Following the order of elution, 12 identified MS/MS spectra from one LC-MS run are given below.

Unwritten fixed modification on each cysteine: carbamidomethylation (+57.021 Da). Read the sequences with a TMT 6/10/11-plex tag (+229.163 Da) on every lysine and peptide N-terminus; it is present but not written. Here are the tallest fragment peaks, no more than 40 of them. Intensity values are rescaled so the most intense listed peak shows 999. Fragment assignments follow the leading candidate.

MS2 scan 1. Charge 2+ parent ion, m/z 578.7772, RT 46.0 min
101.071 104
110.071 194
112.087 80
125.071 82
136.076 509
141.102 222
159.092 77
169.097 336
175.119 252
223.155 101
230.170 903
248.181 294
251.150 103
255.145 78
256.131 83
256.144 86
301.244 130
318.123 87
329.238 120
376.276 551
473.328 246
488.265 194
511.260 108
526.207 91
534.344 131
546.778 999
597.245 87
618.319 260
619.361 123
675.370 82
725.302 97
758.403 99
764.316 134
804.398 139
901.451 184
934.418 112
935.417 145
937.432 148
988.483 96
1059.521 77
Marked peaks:
112.087	imm R-NH3
175.119	y1
230.170	intact tag
301.244	a1
318.123	y2-NH3
329.238	b1
546.778	prec-CH4SO^2
675.370	b4
758.403	b5-CH4SO
764.316	y6-CH4SO
804.398	b5-H2O
Proposed peptides:
* VTMNM[+15.9949]CR [85%]
* VTM[+15.9949]NMCR [5%]
Mods: oxidation on M5 | Molecular formula: C42[13C]4H82N13[15N]O14S3 | Neutral mass: 1155.540 Da

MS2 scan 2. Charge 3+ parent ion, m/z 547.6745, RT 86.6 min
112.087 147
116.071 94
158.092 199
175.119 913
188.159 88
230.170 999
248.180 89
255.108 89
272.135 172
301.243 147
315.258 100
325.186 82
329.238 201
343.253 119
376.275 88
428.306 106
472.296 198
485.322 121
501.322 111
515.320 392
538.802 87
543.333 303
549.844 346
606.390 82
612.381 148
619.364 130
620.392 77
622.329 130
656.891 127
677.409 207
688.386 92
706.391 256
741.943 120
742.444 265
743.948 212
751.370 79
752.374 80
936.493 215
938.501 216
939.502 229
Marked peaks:
112.087	imm R-NH3
158.092	y1-NH3
175.119	y1
230.170	intact tag
301.243	a1
325.186	int(PLN)
329.238	b1
428.306	b2
485.322	y6^2
543.333	b3
549.844	y7^2
612.381	y5
620.392	b7^2
656.891	y9^2
677.409	b8^2
Proposed peptides:
* VVDEKPLNIR [99%]
Mods: only the fixed ones | Molecular formula: C68[13C]8H131N17[15N]2O20 | Neutral mass: 1640.002 Da
Probably mixed in: LEFSVNR, charge 2, m/z 547.31; its peaks: b2 472.296, b3 619.364, y5 622.329, b4 706.391, y6 751.370

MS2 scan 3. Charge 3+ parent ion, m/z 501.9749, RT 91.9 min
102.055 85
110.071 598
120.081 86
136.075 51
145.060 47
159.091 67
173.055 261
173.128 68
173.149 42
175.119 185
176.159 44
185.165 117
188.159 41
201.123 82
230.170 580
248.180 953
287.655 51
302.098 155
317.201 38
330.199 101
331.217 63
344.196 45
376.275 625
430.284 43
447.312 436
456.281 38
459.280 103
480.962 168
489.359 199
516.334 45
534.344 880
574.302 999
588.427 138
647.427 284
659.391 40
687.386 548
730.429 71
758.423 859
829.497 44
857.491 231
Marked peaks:
173.128	int(IS-CO)
201.123	int(IS)
230.170	intact tag
331.217	b1
376.275	y1
430.284	y2-NH3
447.312	y2
459.280	b2
516.334	y3-H2O
534.344	y3
574.302	b3
647.427	y4
659.391	a4
687.386	b4
730.429	a5
758.423	b5
829.497	a6
857.491	b6
Proposed peptides:
* TQDIAVISAK [99%]
Mods: only the fixed ones | Molecular formula: C61[13C]8H120N14[15N]2O20 | Neutral mass: 1502.903 Da

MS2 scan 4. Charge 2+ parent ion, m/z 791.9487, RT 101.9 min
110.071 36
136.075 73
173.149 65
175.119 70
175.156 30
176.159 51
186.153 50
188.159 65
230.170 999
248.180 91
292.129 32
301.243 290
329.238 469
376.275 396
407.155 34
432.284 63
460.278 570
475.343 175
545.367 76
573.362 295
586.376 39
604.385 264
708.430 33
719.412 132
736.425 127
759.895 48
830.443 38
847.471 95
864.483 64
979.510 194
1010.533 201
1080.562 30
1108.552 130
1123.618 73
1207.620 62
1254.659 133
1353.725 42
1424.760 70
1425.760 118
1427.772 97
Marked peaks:
136.075	imm Y
230.170	intact tag
292.129	int(YQ)
301.243	a1
329.238	b1
376.275	y1
407.155	int(YQD)
432.284	a2
460.278	b2
475.343	y2
545.367	a3
573.362	b3
586.376	y3-H2O
604.385	y3
708.430	a4
719.412	y4
736.425	b4
830.443	y5-NH3
847.471	y5
864.483	b5
979.510	b6
1010.533	y6
1080.562	a7
1108.552	b7
1123.618	y7
1207.620	b8
1254.659	y8
Proposed peptides:
* VMIYQDEVK [99%]
Mods: only the fixed ones | Molecular formula: C66[13C]8H121N13[15N]2O20S | Neutral mass: 1581.883 Da

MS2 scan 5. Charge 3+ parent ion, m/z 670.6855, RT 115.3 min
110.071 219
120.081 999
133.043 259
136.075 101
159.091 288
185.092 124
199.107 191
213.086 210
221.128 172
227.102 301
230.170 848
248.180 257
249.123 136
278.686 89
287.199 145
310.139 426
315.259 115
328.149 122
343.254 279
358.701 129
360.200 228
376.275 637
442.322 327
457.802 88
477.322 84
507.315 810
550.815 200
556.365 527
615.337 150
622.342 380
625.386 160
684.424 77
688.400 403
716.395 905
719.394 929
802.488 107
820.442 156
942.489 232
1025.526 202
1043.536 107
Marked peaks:
120.081	imm F
133.043	imm C(cam)
185.092	int(PD-CO)
199.107	int(TP)
213.086	int(PD)
221.128	int(TF-CO)
227.102	int(PE)
230.170	intact tag
249.123	int(TF)
310.139	int(PET-H2O)
315.259	a1
328.149	int(PET)
343.254	b1
360.200	y4^2
376.275	y1
442.322	b2
507.315	y2
556.365	b3
622.342	y3
688.400	a4
716.395	b4
719.394	y4
820.442	y5
942.489	b6
1025.526	b7-H2O
1043.536	b7
Proposed peptides:
* LVNCPETFTPDMK [99%]
Mods: only the fixed ones | Molecular formula: C83[13C]8H146N18[15N]2O26S2 | Neutral mass: 2009.035 Da

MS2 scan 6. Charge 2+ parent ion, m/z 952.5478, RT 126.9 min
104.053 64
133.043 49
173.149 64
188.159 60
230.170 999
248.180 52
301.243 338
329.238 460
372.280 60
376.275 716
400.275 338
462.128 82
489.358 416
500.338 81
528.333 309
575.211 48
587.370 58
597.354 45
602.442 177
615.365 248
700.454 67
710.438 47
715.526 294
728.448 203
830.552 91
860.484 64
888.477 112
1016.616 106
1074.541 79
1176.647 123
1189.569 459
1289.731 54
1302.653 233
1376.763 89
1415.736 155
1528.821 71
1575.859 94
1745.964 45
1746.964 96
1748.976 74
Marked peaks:
133.043	imm C(cam)
230.170	intact tag
301.243	a1
329.238	b1
372.280	a2
376.275	y1
400.275	b2
462.128	int(CGED)
489.358	y2
500.338	a3
528.333	b3
587.370	a4
597.354	b4-H2O
602.442	y3
615.365	b4
700.454	a5
710.438	b5-H2O
715.526	y4
728.448	b5
830.552	y5
860.484	a6
888.477	b6
1016.616	y7
1074.541	b8
1176.647	y8
1189.569	b9
1289.731	y9
1302.653	b10
1376.763	y10
1415.736	b11
1528.821	b12
1575.859	y12
Proposed peptides:
* VAQSLCGEDLIIK [99%]
Mods: only the fixed ones | Molecular formula: C78[13C]8H148N18[15N]2O25S | Neutral mass: 1903.081 Da

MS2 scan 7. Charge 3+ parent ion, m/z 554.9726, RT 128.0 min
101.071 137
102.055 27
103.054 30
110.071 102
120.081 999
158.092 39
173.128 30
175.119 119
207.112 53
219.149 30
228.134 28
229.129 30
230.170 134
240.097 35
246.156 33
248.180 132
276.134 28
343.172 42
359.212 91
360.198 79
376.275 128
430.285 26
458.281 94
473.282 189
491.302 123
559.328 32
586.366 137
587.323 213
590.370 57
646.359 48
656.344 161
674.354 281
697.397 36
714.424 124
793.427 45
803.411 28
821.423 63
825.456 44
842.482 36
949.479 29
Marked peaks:
101.071	imm Q
102.055	imm E
120.081	imm F
158.092	y1-NH3
175.119	y1
228.134	int(LN)
229.129	y2-NH3
230.170	intact tag
246.156	y2
276.134	int(FQ)
343.172	y3-NH3
359.212	b1
360.198	y3
430.285	a2
458.281	b2
473.282	y4
559.328	a3
586.366	y5
587.323	b3
646.359	a4
656.344	b4-H2O
674.354	b4
697.397	y6-NH3
714.424	y6
793.427	a5
803.411	b5-H2O
821.423	b5
825.456	y7-NH3
842.482	y7
949.479	b6
Proposed peptides:
* EVESFQQLLNAR [99%]
Mods: only the fixed ones | Molecular formula: C70[13C]4H120N19[15N]O23 | Neutral mass: 1661.896 Da

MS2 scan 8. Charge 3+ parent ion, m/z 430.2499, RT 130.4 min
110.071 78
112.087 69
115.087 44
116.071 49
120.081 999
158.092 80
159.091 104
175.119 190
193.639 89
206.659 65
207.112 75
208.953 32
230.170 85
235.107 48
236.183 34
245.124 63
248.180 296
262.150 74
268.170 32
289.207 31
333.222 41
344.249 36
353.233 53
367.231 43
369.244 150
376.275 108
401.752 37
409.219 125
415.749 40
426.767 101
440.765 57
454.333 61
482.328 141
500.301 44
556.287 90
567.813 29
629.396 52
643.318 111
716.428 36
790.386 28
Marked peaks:
112.087	imm R-NH3
120.081	imm F
158.092	y1-NH3
175.119	y1
193.639	b1^2
207.112	int(FS-CO)
230.170	intact tag
235.107	int(FS)
245.124	y2-NH3
262.150	y2
367.231	b4^2
409.219	y3
440.765	b5^2
482.328	b2-NH3
556.287	y4
629.396	b3-NH3
643.318	y5
716.428	b4-NH3
790.386	y6
Proposed peptides:
* RLFSFFSR [99%]
Mods: only the fixed ones | Molecular formula: C59[13C]4H94N15[15N]O13 | Neutral mass: 1287.728 Da

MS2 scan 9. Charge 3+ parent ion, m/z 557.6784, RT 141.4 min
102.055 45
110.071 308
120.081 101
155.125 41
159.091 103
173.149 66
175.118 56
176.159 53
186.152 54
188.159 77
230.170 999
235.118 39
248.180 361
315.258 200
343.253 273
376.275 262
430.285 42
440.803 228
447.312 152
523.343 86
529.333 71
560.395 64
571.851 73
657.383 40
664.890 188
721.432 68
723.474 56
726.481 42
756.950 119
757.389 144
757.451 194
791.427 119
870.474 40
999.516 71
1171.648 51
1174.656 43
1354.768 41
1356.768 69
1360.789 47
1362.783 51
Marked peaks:
120.081	imm F
159.091	imm W
230.170	intact tag
315.258	a1
343.253	b1
376.275	y1
440.803	y3^2
523.343	y2
529.333	b2
571.851	y5^2
664.890	y6^2
791.427	b4
Proposed peptides:
* IWFDKFK [99%]
Mods: only the fixed ones | Molecular formula: C75[13C]12H130N13[15N]3O16 | Neutral mass: 1670.013 Da

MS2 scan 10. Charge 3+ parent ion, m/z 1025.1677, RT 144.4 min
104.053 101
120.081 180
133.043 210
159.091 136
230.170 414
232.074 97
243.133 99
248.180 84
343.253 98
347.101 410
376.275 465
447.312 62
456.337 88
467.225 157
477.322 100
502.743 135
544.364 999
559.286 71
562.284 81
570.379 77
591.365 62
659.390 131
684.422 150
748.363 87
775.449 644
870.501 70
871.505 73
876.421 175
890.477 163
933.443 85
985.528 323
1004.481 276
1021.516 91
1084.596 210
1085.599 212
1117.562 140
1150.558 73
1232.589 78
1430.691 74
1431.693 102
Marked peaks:
104.053	imm M
120.081	imm F
133.043	imm C(cam)
159.091	imm W
230.170	intact tag
343.253	b1
347.101	int(CAD)
376.275	y1
447.312	y2
456.337	b2
544.364	y3
659.390	y4
Proposed peptides:
* LLSNWEVCADM[+15.9949]VGTFTDTEDPAK [90%]
Mods: oxidation on M11 | Molecular formula: C128[13C]8H211N29[15N]2O45S2 | Neutral mass: 3072.481 Da

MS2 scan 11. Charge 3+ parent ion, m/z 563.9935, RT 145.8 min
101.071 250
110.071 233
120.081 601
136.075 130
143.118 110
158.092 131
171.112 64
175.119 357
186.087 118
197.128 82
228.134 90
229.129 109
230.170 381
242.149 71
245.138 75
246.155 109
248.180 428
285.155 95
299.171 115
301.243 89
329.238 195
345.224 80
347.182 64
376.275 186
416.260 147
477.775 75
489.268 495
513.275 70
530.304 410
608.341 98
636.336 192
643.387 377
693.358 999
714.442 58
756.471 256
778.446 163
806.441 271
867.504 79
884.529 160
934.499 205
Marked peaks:
101.071	imm Q
120.081	imm F
143.118	int(GI-CO)
158.092	y1-NH3
171.112	int(GI)
175.119	y1
186.087	int(NA)
228.134	int(LN)
229.129	y2-NH3
230.170	intact tag
242.149	int(IQ)
246.155	y2
285.155	int(NAV)
299.171	int(GIQ)
301.243	a1
329.238	b1
345.224	y3
416.260	y4
489.268	b2
513.275	y5-NH3
530.304	y5
608.341	a3
636.336	b3
643.387	y6
693.358	b4
756.471	y7
778.446	a5
806.441	b5
867.504	y8-NH3
884.529	y8
934.499	b6
Proposed peptides:
* VCFGIQLLNAVAR [99%]
Mods: only the fixed ones | Molecular formula: C73[13C]4H129N20[15N]O19S | Neutral mass: 1688.959 Da

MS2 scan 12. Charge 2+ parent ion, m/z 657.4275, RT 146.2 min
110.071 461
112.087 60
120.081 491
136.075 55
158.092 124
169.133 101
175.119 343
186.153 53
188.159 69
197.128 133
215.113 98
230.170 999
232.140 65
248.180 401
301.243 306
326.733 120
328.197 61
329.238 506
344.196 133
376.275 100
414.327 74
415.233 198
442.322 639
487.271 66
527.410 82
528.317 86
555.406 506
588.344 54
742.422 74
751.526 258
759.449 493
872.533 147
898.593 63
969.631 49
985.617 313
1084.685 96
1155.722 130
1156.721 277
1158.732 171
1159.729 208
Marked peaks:
112.087	imm R-NH3
120.081	imm F
158.092	y1-NH3
169.133	int(PV-CO)
175.119	y1
197.128	int(PV)
215.113	y2-NH3
230.170	intact tag
232.140	y2
301.243	a1
328.197	y3-NH3
329.238	b1
344.196	int(PVF)
414.327	a2
415.233	int(PVFA)
442.322	b2
527.410	a3
528.317	int(PVFAL)
555.406	b3
742.422	y7-NH3
751.526	b5
759.449	y7
872.533	y8
898.593	b6
969.631	b7
985.617	y9
Proposed peptides:
* VLIPVFALGR [99%]
Mods: only the fixed ones | Molecular formula: C61[13C]4H109N14[15N]O13 | Neutral mass: 1312.840 Da

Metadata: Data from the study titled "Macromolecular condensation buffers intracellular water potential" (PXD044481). Sampled organism(s): Mus musculus. Sample conditions: material: primary lung fibroblasts; tmt channels: control, hypoosmotic, hyperosmotic, low temperature, high temperature (duplicates) mixed in one run. Proteins were digested with trypsin. Fragment spectra were generated by HCD and measured on Q Exactive.